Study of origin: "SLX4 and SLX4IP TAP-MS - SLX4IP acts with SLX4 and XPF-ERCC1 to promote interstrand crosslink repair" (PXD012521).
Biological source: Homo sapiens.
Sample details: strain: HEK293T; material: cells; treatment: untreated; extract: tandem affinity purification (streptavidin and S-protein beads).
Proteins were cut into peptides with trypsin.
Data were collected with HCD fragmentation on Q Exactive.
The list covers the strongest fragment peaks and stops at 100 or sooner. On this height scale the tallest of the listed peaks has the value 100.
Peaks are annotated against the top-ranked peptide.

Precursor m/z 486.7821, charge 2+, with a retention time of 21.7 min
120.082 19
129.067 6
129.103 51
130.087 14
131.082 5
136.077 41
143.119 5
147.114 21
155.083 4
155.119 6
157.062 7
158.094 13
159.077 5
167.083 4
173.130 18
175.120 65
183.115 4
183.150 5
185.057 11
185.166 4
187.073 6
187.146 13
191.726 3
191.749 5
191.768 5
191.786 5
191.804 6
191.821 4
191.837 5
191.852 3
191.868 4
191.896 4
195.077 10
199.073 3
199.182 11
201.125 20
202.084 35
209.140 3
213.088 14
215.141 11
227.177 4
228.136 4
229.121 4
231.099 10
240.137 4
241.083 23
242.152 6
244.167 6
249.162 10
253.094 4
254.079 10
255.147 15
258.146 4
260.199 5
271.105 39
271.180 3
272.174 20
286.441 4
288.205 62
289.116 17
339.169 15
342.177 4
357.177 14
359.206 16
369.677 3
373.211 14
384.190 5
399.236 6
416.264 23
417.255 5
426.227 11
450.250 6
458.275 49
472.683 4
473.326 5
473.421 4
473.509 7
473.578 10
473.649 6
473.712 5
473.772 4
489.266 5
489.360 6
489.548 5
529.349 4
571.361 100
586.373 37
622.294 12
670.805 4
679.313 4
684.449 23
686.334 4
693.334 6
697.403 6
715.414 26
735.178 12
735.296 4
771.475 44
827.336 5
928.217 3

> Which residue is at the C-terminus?
Arginine, R.

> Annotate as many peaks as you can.
158.094  y1-NH3
175.120  y1
185.057  b2-NH3
202.084  b2
255.147  y2-NH3
271.105  b3-H2O
272.174  y2
289.116  b3
342.177  y3-NH3
359.206  y3
384.190  b4-H2O
458.275  y4
571.361  y5
684.449  y6
771.475  y7

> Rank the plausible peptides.
SNSIIVSPR
ID confidence: near certain, 99%

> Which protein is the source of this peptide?
DNA excision repair protein ERCC-1 (ERCC1, P07992), residues 98 to 106.

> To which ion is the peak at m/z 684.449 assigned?
m/z 684.449 is y6: the last 6 residues (IIVSPR), charge 1+.

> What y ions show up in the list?
y1, y2, y3, y4, y5, y6 and y7.